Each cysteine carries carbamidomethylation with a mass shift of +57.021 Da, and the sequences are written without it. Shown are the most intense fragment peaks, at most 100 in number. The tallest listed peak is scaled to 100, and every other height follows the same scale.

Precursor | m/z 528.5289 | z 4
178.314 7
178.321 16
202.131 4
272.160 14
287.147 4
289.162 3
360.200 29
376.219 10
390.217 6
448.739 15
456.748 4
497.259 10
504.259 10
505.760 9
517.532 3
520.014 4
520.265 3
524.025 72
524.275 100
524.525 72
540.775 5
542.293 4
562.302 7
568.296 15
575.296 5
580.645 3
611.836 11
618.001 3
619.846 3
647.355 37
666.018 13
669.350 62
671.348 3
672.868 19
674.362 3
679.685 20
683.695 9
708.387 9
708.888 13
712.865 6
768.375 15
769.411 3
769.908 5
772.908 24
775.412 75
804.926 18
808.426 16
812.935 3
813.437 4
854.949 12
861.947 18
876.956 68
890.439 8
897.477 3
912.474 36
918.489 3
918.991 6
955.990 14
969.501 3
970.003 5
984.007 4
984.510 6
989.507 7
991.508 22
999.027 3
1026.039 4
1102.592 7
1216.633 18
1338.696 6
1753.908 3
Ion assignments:
202.131,z2
272.160,internal-ALS
289.162,z3
360.200,z4
376.219,y4
390.217,c3
448.739,z9(2+)
456.748,y9(2+)
497.259,z5
504.259,c4
505.760,z10(2+)
524.025,prec-H2O(4+)
524.275,prec-NH3(4+)
524.525,prec-NH3(4+) iso1
542.293,y16(3+)
562.302,z11(2+)
568.296,z6
575.296,c5
611.836,z12(2+)
618.001,y18(3+)
619.846,y12(2+)
669.350,z13(2+)
671.348,b6
672.868,c12(2+)
708.387,c13(2+)
708.888,c13(2+) iso1
712.865,z14(2+)
768.375,z8
769.411,z15(2+)
772.908,c14(2+)
775.412,c7
804.926,z16(2+)
808.426,c15(2+)
812.935,y16(2+)
813.437,y16(2+) iso1
861.947,z17(2+)
876.956,c16(2+)
890.439,c8
897.477,z9+H
918.489,z18(2+)
918.991,z18(2+) iso1
955.990,c18(2+)
984.007,z19(2+)
984.510,z19(2+) iso1
989.507,c9
991.508,c19(2+)
1102.592,c10
1216.633,c11
1338.696,z13+H
Best hit: QMLNALSDVLNKAEAHASAK
Estimated confidence: 0.99
PTMs: none
Formula: C89H151N27O30S
Precursor mass error: +1.1 ppm
Intensity explained: 81%
Bonds covered: 19 of 19
Precursor neutral mass: 2110.086 Da
Order not fixed by the main ion series: none

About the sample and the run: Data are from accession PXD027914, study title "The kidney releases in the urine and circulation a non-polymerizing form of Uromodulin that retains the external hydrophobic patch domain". The sample: organism: Homo sapiens; method: Orbitrap Fusion Lumos, trypsin digest, EThcD. Protease for the digest: trypsin. Fragmentation: EThcD.